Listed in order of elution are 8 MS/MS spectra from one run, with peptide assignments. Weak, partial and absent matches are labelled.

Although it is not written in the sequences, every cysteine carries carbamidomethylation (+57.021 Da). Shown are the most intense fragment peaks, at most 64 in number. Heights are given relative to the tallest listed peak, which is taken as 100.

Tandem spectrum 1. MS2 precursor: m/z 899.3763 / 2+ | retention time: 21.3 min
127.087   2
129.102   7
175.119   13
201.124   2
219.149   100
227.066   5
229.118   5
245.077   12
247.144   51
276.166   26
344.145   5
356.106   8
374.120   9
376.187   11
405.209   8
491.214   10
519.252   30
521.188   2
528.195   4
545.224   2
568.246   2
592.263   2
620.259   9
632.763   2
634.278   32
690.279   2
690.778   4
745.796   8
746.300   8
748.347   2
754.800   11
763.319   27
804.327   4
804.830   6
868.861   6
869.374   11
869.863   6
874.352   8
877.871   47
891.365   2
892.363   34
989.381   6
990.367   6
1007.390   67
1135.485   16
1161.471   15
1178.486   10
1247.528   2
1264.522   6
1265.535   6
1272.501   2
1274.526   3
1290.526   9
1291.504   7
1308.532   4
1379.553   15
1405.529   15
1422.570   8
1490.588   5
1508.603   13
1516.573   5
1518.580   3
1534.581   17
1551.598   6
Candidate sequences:
- (+43.01)-FVEDEKDEEDNETR (prob. 99%)
Modifications: carbamylation on the N-terminus; Formula: C72H108N20O34; Calculated monoisotopic mass: 1796.7337 Da
Identified fragments:
175.119 → y1
201.124 → int(VE-CO)
227.066 → int(ED-H2O)
229.118 → int(VE)
245.077 → int(ED)
276.166 → y2
344.145 → int(VED)
356.106 → int(EDE-H2O)
374.120 → int(EDE)
405.209 → y3
519.252 → y4
568.246 → y9++
632.763 → y10++
634.278 → y5
690.279 → y11++
690.778 → y11++ isotope
745.796 → y12-H2O++
746.300 → y6-NH3
754.800 → y12++
763.319 → y6
874.352 → y7-H2O
892.363 → y7
989.381 → y8-H2O
990.367 → y8-NH3
1007.390 → y8
1135.485 → y9
1264.522 → y10
1265.535 → y10 isotope
1379.553 → y11
1490.588 → y12-H2O
1508.603 → y12

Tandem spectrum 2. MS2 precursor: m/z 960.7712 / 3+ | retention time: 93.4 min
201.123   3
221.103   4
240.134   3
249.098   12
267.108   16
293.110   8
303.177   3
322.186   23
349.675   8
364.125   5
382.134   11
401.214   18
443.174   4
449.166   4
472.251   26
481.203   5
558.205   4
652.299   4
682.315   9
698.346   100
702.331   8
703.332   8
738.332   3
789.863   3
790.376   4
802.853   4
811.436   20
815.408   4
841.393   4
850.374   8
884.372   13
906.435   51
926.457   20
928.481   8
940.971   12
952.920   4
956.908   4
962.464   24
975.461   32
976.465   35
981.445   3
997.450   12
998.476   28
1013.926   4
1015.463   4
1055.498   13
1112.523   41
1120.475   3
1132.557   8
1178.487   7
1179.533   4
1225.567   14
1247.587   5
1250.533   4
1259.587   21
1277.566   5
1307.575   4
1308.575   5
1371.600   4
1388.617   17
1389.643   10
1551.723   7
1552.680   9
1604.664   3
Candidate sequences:
- EHDVK(+43.01)KEDGTFYEFGEDIPEAPER (prob. 85%)
- EHDVKK(+43.01)EDGTFYEFGEDIPEAPER (prob. 15%)
Positional isomers that this scan does not fully resolve.
Modifications: carbamylation on K5; Formula: C126H182N32O46; Calculated monoisotopic mass: 2879.2886 Da
Identified fragments, assuming the first:
249.098 → b2-H2O
267.108 → b2
293.110 → int(YE)
349.675 → y6++
364.125 → b3-H2O
382.134 → b3
401.214 → y3
449.166 → int(FGED)
472.251 → y4
481.203 → b4
652.299 → b5
698.346 → y6
738.332 → b12-NH3++
802.853 → b13-NH3++
811.436 → y7
926.457 → y8
1055.498 → y9
1112.523 → y10
1259.587 → y11
1371.600 → y12-NH3
1388.617 → y12
1604.664 → b13-NH3

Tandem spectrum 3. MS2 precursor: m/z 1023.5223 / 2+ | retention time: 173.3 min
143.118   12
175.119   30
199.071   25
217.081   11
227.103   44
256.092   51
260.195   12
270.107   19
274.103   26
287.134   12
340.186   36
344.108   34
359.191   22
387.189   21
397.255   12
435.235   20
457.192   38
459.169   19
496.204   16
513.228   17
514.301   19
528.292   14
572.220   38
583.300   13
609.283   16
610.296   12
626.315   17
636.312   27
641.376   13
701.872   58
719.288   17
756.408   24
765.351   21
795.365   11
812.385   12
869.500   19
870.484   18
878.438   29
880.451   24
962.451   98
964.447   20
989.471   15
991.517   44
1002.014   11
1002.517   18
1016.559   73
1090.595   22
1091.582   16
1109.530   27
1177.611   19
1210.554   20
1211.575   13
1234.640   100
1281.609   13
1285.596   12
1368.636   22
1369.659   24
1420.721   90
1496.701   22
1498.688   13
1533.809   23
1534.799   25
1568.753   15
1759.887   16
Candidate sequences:
- (+43.01)-KDPELWGSVLLESNPYR (prob. 99%)
Modifications: carbamylation on the N-terminus; Formula: C92H140N24O29; Calculated monoisotopic mass: 2045.0218 Da
Identified fragments:
175.119 → y1
270.107 → b2-NH3
287.134 → b2
340.186 → int(PEL)
435.235 → y3
496.204 → b4-NH3
513.228 → b4
609.283 → b5-NH3
626.315 → b5
636.312 → y5
765.351 → y6
795.365 → b6-NH3
812.385 → b6
878.438 → y7
880.451 → y15++
991.517 → y8
1090.595 → y9
1177.611 → y10
1234.640 → y11
1420.721 → y12
1533.809 → y13
1759.887 → y15

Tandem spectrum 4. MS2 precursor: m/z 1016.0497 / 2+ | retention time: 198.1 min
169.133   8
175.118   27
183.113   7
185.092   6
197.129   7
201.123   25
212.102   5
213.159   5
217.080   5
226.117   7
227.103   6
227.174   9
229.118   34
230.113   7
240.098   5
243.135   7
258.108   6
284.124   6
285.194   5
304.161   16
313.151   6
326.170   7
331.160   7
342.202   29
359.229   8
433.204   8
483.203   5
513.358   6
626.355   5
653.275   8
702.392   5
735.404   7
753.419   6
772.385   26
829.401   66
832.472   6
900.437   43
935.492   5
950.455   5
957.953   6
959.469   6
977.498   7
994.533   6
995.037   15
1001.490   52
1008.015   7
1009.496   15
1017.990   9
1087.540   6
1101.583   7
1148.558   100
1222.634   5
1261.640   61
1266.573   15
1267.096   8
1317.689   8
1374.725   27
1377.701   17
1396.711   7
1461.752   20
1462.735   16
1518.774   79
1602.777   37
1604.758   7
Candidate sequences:
- DLLK(+43.01)GSLLFTAGPLEEER (prob. 85%)
Modifications: carbamylation on K4; Formula: C90H147N23O30; Calculated monoisotopic mass: 2030.0684 Da
Identified fragments:
175.118 → y1
201.123 → a2
212.102 → int(TAG-H2O)
226.117 → int(AGP)
227.174 → int(LL)
229.118 → b2
230.113 → int(TAG)
243.135 → int(LE)
285.194 → int(LK(+43.01))
304.161 → y2
342.202 → b3
433.204 → y3
753.419 → b7-NH3
772.385 → y6
829.401 → y7
900.437 → y8
1001.490 → y9
1148.558 → y10
1261.640 → y11
1374.725 → y12
1461.752 → y13
1518.774 → y14

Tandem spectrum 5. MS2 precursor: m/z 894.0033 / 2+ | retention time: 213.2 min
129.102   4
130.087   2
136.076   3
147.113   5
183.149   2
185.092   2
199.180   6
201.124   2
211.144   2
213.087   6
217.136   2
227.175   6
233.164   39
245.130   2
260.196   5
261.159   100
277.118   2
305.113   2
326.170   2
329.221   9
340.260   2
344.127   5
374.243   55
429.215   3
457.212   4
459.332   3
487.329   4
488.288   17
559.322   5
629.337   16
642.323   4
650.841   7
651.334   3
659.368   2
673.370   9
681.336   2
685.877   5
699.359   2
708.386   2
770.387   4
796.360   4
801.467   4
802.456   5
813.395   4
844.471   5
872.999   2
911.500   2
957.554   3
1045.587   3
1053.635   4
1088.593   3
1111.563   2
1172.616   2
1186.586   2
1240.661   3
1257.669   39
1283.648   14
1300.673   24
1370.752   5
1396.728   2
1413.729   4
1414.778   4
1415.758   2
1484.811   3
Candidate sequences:
- FLILPDMLK(+43.01)NAPMLK (prob. 99%)
Modifications: carbamylation on K9; Formula: C83H139N19O20S2; Calculated monoisotopic mass: 1785.9885 Da
Identified fragments:
129.102 → y1-H2O
130.087 → y1-NH3
147.113 → y1
183.149 → int(LP-CO)
185.092 → int(PD-CO)
199.180 → int(LI-CO)
211.144 → int(LP)
213.087 → int(PD)
217.136 → int(ML-CO)
227.175 → int(LI)
233.164 → a2
245.130 → int(ML)
260.196 → y2
261.159 → b2
326.170 → int(LPD)
340.260 → int(LIL)
344.127 → int(PDM)
374.243 → b3
457.212 → int(LPDM)
459.332 → a4
487.329 → b4
488.288 → y4
559.322 → y5
642.323 → y11-NH3++
650.841 → y11++
673.370 → y6
844.471 → y7
957.554 → y8
1088.593 → y9
1186.586 → y10-NH3
1283.648 → y11-NH3
1300.673 → y11
1396.728 → y12-NH3

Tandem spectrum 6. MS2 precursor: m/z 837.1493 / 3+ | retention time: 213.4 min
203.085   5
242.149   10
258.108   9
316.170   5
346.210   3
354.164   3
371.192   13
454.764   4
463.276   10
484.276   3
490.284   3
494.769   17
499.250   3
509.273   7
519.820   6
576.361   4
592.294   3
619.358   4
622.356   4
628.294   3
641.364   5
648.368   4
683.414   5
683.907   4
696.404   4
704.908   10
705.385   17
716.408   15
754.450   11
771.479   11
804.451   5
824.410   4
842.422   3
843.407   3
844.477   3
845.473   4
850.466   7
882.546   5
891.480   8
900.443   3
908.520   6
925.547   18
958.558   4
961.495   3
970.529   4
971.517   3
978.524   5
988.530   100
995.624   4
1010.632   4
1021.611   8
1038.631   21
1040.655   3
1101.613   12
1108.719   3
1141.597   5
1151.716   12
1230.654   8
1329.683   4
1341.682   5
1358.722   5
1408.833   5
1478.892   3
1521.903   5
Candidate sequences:
- IREELLK(+43.01)ILQELPSVSQETLK (prob. 55%)
- (+43.01)-IREELLKILQELPSVSQETLK (prob. 40%)
Positional isomers that this scan does not fully resolve.
Identified fragments, assuming the first:
242.149 → int(LQ)
258.108 → int(QE)
371.192 → int(LQE)
454.764 → b7-NH3++
463.276 → b7++
484.276 → int(ILQE)
490.284 → y4
494.769 → y9++
499.250 → int(PSVSQ)
519.820 → b8++
576.361 → b9++
628.294 → int(PSVSQE)
641.364 → b5
696.404 → b11-NH3++
704.908 → b11++
705.385 → y6
754.450 → b6
804.451 → y7
891.480 → y8
908.520 → b7-NH3
925.547 → b7
970.529 → y9-H2O
971.517 → y9-NH3
988.530 → y9
1010.632 → a8
1021.611 → b8-NH3
1038.631 → b8
1101.613 → y10
1151.716 → b9
1230.654 → y11
1341.682 → y12-NH3
1358.722 → y12
1408.833 → b11
1521.903 → b12
Probably co-isolated: AMLVNLEEPLASTYQDILYQAK, charge 3, m/z 837.44; its peaks: b2 203.085, b3 316.170, y3 346.210, y4 509.273, y5 622.356, y7 850.466, y8 978.524, y9 1141.597

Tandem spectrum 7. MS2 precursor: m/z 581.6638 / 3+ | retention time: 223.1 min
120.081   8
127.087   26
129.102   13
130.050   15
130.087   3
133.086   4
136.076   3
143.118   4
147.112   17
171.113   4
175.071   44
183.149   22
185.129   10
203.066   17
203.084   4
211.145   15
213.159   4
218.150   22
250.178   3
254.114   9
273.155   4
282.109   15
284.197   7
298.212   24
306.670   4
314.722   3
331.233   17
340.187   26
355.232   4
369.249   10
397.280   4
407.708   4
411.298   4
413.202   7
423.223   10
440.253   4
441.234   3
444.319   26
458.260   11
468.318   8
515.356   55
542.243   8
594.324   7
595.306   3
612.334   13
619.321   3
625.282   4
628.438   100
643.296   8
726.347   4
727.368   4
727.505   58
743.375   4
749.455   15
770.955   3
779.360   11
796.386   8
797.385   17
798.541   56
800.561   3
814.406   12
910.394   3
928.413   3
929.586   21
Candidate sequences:
- DSPLETK(+43.01)MAVLALLAK (prob. 99%)
Modifications: carbamylation on K7; Formula: C77H135N19O24S; Calculated monoisotopic mass: 1741.9648 Da
Identified fragments:
129.102 → y1-H2O
130.087 → y1-NH3
143.118 → int(AV-CO)
147.112 → y1
171.113 → int(AV)
175.071 → a2
183.149 → int(PL-CO)
185.129 → int(LA)
203.066 → b2
203.084 → int(MA)
211.145 → int(PL)
213.159 → int(VL)
218.150 → y2
273.155 → int(TK(+43.01))
282.109 → b3-H2O
284.197 → int(AVL)
298.212 → int(LAL)
314.722 → y6++
331.233 → y3
340.187 → int(PLE)
355.232 → int(AVLA)
369.249 → int(ALLA)
397.280 → int(VLAL)
411.298 → int(LALL)
413.202 → b4
441.234 → int(PLET)
444.319 → y4
515.356 → y5
542.243 → b5
612.334 → int(PLETK(+43.01))
625.282 → b6-H2O
628.438 → y6
643.296 → b6
727.505 → y7
743.375 → int(PLETK(+43.01)M)
770.955 → y14++
796.386 → b7-H2O
798.541 → y8
814.406 → b7
928.413 → b8-NH3
929.586 → y9

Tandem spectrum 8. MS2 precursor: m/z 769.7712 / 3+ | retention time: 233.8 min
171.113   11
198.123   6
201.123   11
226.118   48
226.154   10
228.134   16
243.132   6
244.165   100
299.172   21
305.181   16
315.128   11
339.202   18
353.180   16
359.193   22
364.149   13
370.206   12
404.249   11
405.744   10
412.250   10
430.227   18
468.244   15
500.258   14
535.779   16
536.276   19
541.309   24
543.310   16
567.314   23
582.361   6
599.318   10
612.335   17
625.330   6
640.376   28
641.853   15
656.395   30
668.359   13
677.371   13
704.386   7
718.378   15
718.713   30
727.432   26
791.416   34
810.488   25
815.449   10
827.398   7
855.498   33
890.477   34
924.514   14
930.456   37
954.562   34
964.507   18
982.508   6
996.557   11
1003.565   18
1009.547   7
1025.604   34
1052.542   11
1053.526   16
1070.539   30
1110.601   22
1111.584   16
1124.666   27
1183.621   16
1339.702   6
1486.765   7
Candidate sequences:
- (+43.01)-ELQTKINEAIVAVQAIIADPK (prob. 98%)
Modifications: carbamylation on the N-terminus; Formula: C102H175N27O33; Calculated monoisotopic mass: 2306.2846 Da
Identified fragments:
171.113 → int(VA)
226.154 → y2-H2O
228.134 → int(IN)
244.165 → y2
299.172 → int(AVQ)
315.128 → int(NEA)
359.193 → y3
370.206 → b6-NH3++
430.227 → y4
500.258 → b8++
535.779 → b9++
536.276 → b9++ isotope
543.310 → y5
625.330 → b5-H2O
641.853 → b11++
656.395 → y6
668.359 → b12-H2O++
677.371 → b12++
727.432 → y7
855.498 → y8
954.562 → y9
1025.604 → y10
1052.542 → b9-H2O
1053.526 → b9-NH3
1070.539 → b9
1124.666 → y11
1183.621 → b10

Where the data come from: The sample was sourced from Homo sapiens. Conditions of this sample: strain: LoVo. Proteolytic enzyme: trypsin. The fragments were produced by HCD.